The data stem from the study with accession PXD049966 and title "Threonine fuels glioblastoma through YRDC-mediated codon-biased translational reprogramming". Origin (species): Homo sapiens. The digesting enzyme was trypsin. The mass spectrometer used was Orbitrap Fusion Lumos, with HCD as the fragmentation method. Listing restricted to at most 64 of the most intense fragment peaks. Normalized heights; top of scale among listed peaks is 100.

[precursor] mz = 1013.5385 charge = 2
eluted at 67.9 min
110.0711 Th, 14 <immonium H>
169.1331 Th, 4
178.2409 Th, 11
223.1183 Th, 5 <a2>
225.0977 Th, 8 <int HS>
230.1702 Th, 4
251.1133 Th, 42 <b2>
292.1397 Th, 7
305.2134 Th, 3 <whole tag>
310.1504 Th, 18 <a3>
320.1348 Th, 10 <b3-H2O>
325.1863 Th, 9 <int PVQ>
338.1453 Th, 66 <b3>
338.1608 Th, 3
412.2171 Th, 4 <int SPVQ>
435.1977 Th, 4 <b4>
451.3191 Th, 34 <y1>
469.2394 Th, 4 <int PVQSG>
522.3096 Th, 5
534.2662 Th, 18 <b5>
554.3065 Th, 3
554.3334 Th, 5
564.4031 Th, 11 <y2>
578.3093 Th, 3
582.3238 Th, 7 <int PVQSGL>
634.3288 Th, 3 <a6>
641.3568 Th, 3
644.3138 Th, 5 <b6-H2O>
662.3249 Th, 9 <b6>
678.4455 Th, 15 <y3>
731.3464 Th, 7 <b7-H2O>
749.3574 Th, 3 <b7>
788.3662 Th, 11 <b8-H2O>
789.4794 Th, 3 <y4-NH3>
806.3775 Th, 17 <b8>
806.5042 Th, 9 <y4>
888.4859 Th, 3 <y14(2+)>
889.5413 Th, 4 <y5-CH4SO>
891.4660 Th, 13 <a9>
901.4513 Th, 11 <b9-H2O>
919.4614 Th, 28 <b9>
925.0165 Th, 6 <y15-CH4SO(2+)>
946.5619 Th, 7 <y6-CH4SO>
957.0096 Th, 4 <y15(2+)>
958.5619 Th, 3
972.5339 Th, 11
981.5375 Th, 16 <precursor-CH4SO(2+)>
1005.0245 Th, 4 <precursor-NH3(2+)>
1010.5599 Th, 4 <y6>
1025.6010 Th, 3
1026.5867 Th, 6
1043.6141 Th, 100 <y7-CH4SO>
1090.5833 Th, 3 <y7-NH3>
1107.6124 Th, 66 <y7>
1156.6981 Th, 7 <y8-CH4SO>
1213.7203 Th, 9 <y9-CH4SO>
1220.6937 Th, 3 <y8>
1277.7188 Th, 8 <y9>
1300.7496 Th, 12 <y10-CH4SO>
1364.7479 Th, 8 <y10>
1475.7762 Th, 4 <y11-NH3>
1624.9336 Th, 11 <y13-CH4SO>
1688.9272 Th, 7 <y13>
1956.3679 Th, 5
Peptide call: (ac)-AHSPVQSGLPGM(ox)QNLK(tmtpro)
Est. probability: 0.99
Modified residues: acetylation on the N-terminus, oxidation on M12 and a TMTpro tag on K16
Chemical formula: C81[13C]7H145N23[15N]2O27S
Mass error: -0.7 ppm
Share of listed intensity explained: 90%
Protein's organism: Homo sapiens
Neutral mass: 2025.062 Da
Residues whose order the peaks leave open: G11-M12